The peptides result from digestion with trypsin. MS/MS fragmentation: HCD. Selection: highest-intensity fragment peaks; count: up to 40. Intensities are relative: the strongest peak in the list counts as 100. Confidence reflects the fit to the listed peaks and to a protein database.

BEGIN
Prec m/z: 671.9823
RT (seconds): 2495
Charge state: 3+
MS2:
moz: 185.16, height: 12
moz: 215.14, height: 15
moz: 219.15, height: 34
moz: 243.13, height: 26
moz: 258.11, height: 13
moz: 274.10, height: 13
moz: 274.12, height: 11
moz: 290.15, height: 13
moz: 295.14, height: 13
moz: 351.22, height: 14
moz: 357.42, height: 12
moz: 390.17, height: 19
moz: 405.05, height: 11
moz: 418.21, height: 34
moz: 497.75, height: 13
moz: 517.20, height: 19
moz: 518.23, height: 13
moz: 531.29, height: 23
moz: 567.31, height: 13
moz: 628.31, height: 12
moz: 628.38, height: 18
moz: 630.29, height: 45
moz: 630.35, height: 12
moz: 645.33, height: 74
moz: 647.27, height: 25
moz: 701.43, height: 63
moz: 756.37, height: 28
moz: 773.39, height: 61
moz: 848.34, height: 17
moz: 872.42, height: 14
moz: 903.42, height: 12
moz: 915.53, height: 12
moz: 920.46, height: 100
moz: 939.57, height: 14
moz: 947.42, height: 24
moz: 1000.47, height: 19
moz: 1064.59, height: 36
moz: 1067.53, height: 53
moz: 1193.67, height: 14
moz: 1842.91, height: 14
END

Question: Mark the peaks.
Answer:
y2 +DR: 290.15
y3 +Q: 418.21
y4 +L: 531.29
y5 +N: 645.33
y6 +Q: 773.39
y7 +F: 920.46
y8 +F: 1067.53
b2 +IE: 243.13
b3 +M(ox): 390.17
b4 +Q: 518.23
b5 +E: 647.27
b7 +SN: 848.34
b8 +V: 947.42
y5-NH3: 628.31
y6-NH3: 756.37
a2: 215.14
QE internal: 258.11
FF internal: 295.14

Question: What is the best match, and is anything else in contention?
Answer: {"IEM(ox)QESNVFFQNLQDR": "99%"}

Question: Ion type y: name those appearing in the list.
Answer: y2, y3, y4, y5, y6, y7 and y8.

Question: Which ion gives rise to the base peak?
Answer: That peak, m/z 920.46, is y7: the last 7 residues (FQNLQDR), charge 1+.

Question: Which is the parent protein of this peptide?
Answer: Peptide ABC transporter, periplasmic peptide-binding protein (CT1632, Q8KBZ8), residues 413 to 428.